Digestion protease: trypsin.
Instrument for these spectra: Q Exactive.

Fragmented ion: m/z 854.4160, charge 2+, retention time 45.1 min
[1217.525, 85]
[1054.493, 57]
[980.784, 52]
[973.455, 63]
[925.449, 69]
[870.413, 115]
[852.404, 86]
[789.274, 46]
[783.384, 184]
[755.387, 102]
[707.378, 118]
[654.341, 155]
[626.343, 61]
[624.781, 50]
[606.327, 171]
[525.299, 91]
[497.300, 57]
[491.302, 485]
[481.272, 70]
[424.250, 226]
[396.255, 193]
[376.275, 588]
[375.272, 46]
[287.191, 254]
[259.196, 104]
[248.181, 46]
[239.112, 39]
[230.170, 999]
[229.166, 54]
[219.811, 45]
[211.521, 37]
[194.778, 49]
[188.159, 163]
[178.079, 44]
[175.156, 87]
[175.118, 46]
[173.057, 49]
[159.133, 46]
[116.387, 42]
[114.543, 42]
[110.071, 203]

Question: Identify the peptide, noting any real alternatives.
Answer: (+229.16)-GHTEESMTDDK(+229.16) 0.99

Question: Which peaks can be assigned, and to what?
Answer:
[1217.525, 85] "b9"
[1054.493, 57] "y7"
[980.784, 52] "unassigned"
[973.455, 63] "unassigned"
[925.449, 69] "y6"
[870.413, 115] "b6"
[852.404, 86] "b6-H2O"
[789.274, 46] "unassigned"
[783.384, 184] "b5"
[755.387, 102] "a5"
[707.378, 118] "y4"
[654.341, 155] "b4"
[626.343, 61] "a4"
[624.781, 50] "unassigned"
[606.327, 171] "y3"
[525.299, 91] "b3"
[497.300, 57] "a3"
[491.302, 485] "y2"
[481.272, 70] "unassigned"
[424.250, 226] "b2"
[396.255, 193] "a2"
[376.275, 588] "y1"
[375.272, 46] "unassigned"
[287.191, 254] "b1"
[259.196, 104] "a1"
[248.181, 46] "unassigned"
[239.112, 39] "int HT"
[230.170, 999] "whole tag"
[229.166, 54] "unassigned"
[219.811, 45] "unassigned"
[211.521, 37] "unassigned"
[194.778, 49] "unassigned"
[188.159, 163] "unassigned"
[178.079, 44] "unassigned"
[175.156, 87] "unassigned"
[175.118, 46] "unassigned"
[173.057, 49] "unassigned"
[159.133, 46] "unassigned"
[116.387, 42] "unassigned"
[114.543, 42] "unassigned"
[110.071, 203] "Imm-H"

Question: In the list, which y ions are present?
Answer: y1, y2, y3, y4, y6 and y7.

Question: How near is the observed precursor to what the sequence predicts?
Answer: Taking 854.4166 as the calculated m/z, the error equals -0.7 ppm.

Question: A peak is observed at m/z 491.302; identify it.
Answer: m/z 491.302 is y2: the last 2 residues (DK), charge 1+.

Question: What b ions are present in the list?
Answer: b1, b2, b3, b4, b5, b6 and b9.